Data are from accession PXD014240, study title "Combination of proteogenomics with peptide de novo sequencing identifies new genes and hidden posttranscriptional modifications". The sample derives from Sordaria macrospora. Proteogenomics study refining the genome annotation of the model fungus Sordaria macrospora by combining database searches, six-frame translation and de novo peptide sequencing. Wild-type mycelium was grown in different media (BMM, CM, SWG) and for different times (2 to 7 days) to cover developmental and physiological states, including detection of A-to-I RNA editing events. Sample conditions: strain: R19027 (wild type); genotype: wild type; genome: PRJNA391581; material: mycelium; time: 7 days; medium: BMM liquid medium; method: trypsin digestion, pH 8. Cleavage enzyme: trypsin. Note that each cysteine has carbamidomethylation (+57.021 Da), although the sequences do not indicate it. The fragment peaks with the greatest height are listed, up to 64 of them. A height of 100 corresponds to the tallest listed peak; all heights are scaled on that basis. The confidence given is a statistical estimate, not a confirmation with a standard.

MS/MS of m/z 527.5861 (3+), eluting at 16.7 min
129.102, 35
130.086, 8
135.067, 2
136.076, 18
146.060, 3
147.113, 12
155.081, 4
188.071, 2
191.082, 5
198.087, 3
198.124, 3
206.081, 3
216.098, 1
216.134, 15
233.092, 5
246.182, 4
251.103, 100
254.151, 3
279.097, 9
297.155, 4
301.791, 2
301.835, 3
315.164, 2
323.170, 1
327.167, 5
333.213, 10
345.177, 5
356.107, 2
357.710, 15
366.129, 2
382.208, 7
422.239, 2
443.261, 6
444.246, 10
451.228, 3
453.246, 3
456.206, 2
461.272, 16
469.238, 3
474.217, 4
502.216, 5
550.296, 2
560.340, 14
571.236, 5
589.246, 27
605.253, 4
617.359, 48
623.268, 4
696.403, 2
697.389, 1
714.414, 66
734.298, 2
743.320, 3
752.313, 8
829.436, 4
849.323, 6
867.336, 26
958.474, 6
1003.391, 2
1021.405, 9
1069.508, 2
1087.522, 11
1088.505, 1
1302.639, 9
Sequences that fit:
1. DYSKEEDPGVQSVK 99%
Modified residues: none
Chemical formula: C67H105N17O27
Monoisotopic mass: 1579.7366 Da
Mass error: -0.1 ppm
Bond coverage: 12 of 13
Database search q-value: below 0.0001
Source protein: Transaldolase (SMACR_05032, A0A8S9A325)
Species: Sordaria macrospora
Observed mass: 1579.736 Da
Fragment annotation: 129.102 -> y1-H2O | 130.086 -> y1-NH3 | 136.076 -> immonium Y | 147.113 -> y1 | 155.081 -> int PG | 198.087 -> int QS-H2O | 198.124 -> int SK-H2O | 216.098 -> int QS | 216.134 -> int SK | 246.182 -> y2 | 251.103 -> a2 | 254.151 -> int PGV | 279.097 -> b2 | 297.155 -> int VQS-H2O | 315.164 -> int VQS | 327.167 -> int SKE-H2O | 333.213 -> y3 | 345.177 -> int SKE | 357.710 -> y7^2 | 366.129 -> b3 | 382.208 -> int PGVQ | 443.261 -> y4-H2O | 444.246 -> y4-NH3 | 461.272 -> y4 | 469.238 -> int PGVQS | 474.217 -> int SKEE | 502.216 -> int KEED | 560.340 -> y5 | 605.253 -> b5-H2O | 617.359 -> y6 | 623.268 -> b5 | 696.403 -> y7-H2O | 697.389 -> y7-NH3 | 714.414 -> y7 | 734.298 -> b6-H2O | 752.313 -> b6 | 829.436 -> y8 | 849.323 -> b7-H2O | 867.336 -> b7 | 958.474 -> y9 | 1003.391 -> b9-H2O | 1021.405 -> b9 | 1069.508 -> y10-H2O | 1087.522 -> y10 | 1302.639 -> y12